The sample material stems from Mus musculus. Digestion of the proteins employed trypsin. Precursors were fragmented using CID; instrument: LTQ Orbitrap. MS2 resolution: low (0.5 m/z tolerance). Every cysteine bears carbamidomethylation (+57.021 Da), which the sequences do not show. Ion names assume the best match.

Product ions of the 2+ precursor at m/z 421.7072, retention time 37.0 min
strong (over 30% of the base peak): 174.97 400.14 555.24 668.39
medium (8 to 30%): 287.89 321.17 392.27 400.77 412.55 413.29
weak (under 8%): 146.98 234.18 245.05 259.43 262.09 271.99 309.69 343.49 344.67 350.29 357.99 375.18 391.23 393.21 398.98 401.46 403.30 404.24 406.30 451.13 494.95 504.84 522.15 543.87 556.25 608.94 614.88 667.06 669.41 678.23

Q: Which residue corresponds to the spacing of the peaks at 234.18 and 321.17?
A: That is a gap of 86.99, so it matches serine (S) (residue mass 87.03).

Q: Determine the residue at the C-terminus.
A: K, lysine.

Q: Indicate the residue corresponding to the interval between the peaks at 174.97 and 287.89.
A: That is a gap of 112.92, so it matches leucine or isoleucine (L/I) (residue mass 113.08).

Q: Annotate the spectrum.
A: 234.18 y(2); 321.17 y(3); 392.27 y(4); 555.24 y(5); 668.39 y(6); 174.97 b(1); 287.89 b(2); 451.13 b(3); 522.15 b(4); 678.23 b(6)-H2O; 412.55 parent-H2O 2+; 393.21 y(4) iso1; 556.25 y(5) iso1; 669.41 y(6) iso1

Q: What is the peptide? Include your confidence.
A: {"[Carbamyl]-MIYASSK": "90%"}

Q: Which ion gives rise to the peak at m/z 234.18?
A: mz=234.18; ion=y(2); description=the last 2 residues (SK), charge 1+

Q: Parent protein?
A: Cofilin-1 (Cfl1, P18760), residues 115 to 121; it is shared, with other genes numbering 2.

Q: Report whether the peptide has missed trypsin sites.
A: None.